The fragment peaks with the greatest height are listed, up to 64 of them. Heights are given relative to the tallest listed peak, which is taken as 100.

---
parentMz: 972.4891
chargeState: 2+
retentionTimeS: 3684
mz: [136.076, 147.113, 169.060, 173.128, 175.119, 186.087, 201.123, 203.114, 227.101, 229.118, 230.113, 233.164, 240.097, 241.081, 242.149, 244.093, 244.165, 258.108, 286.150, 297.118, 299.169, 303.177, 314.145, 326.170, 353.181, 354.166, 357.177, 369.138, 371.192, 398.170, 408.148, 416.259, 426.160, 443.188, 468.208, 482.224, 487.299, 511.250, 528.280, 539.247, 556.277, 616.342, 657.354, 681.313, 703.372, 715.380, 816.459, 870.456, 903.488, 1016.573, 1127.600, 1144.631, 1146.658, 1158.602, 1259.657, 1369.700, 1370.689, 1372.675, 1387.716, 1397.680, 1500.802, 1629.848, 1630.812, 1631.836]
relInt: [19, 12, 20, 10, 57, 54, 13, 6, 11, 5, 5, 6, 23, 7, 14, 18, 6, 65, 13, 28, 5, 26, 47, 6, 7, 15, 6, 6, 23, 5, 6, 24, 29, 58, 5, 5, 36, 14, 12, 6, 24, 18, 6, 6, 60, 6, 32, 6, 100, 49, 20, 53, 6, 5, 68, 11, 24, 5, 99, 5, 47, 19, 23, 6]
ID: GQQEIQDQLSLSEALQR as its M+1 isotope, 0.90
Elemental formula: C80H135N25O31; Calculated mass: 1941.9756 Da; Share of listed intensity explained: 85%; Bond coverage: 15 of 16; Source protein: Interferon-induced GTP-binding protein Mx1 (MX1, P20591); Location: 282-298; Measured neutral mass: 1942.964 Da (M+1 peak); Residues the ladder does not order: G1-Q2
Explained peaks: y1 (175.119), y2 (303.177), y3 (416.259), y4 (487.299), y5 (616.342), y6 (703.372), y7 (816.459), y8 (903.488), y9 (1016.573), y10 (1144.631), y11 (1259.657), y12 (1387.716), y13 (1500.802), y14 (1629.848), b2 (186.087), b3 (314.145), b4 (443.188), b5 (556.277), y10-NH3 (1127.600), y12-H2O (1369.700), y12-NH3 (1370.689), y15-H2O 2+ (870.456), b2-NH3 (169.060), b3-NH3 (297.118), b4-NH3 (426.160), b5-NH3 (539.247), a3 (286.150), a5 (528.280), int LS-CO (173.128), int LS (201.123), int QE-CO (230.113), int QE-H2O (240.097), int IQ (242.149), int QD (244.093), int QE (258.108), int QEI-H2O (353.181), int IQD (357.177), int QEI (371.192)

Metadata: Origin (species): Homo sapiens. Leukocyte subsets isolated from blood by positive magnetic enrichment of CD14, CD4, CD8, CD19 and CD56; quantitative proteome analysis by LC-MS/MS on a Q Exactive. The proteins underwent trypsin digestion. The fragmentation method was HCD.